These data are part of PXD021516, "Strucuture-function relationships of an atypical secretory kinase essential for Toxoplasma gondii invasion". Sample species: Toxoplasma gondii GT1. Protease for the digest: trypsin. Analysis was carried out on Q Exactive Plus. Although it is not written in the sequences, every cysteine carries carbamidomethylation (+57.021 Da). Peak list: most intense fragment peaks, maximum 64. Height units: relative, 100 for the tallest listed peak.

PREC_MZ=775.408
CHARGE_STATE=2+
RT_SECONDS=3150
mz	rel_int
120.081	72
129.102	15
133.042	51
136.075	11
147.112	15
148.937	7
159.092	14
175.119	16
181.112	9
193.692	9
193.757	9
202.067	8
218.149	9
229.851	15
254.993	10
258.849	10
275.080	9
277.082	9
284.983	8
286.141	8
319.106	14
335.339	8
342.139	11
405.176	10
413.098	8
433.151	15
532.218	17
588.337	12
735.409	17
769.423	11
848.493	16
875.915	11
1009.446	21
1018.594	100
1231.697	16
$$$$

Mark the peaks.
147.112 y1; 218.149 y2; 588.337 y5; 735.409 y6; 848.493 y7; 1018.594 y9; 1231.697 y11; 319.106 b3; 433.151 b4; 532.218 b5; 129.102 y1-H2O; 275.080 internal CN; 405.176 internal FEQ; 120.081 immonium F; 133.042 immonium C(cam)

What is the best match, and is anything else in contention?
TGCNVGLLFEQLAK
Match confidence: 99%

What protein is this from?
Rab5B protein (TGGT1_207460B, S7UJV3), residues 175 to 188.